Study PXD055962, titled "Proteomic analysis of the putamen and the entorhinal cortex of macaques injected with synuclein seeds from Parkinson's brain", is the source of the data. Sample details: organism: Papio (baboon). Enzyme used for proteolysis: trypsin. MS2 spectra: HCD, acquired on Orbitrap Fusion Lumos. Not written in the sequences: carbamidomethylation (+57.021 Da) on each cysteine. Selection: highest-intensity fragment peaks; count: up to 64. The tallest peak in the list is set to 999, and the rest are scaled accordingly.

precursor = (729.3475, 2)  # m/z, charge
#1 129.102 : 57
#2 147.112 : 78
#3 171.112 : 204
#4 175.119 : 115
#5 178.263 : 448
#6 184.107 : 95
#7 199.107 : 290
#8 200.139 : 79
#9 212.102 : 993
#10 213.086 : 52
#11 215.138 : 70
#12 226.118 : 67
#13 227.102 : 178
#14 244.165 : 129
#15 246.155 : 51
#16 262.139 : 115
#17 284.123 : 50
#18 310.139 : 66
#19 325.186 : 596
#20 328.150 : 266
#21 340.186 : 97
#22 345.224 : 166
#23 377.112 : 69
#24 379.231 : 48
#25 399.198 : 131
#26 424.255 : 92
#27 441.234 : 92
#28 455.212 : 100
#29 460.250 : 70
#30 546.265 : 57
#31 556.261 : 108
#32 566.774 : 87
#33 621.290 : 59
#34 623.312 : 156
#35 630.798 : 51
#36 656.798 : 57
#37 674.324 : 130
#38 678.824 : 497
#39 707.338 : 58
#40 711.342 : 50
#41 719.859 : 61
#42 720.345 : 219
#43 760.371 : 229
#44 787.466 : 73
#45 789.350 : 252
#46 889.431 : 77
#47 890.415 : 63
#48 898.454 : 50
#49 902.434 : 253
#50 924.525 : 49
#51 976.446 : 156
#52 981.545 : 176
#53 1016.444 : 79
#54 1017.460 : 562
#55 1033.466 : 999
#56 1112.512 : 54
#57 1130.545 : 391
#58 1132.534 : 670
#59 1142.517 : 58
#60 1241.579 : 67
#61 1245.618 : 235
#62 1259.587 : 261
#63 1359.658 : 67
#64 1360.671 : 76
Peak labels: {"y1": 147.112, "y2": 262.139, "y3": 399.198, "y4": 546.265, "y5": 674.324, "y6": 789.350, "y7": 902.434, "y8": 1017.460, "y9": 1130.545, "y10": 1259.587, "y11 2+": 678.824, "b2": 199.107, "b3": 328.150, "b4": 441.234, "b5": 556.261, "y1-H2O": 129.102, "y10-H2O": 1241.579, "y10-H2O 2+": 621.290, "b3-H2O": 310.139, "a2": 171.112, "prec-H2O 2+": 720.345, "internal PEL": 340.186, "internal PELD": 455.212}
Peptide: TPELDLDQFHDK
Certainty: 99%
Chemical formula: C64H96N16O23 | Calculated monoisotopic mass: 1456.6834 Da | Precursor error: -2.0 ppm | Intensity explained: 38% | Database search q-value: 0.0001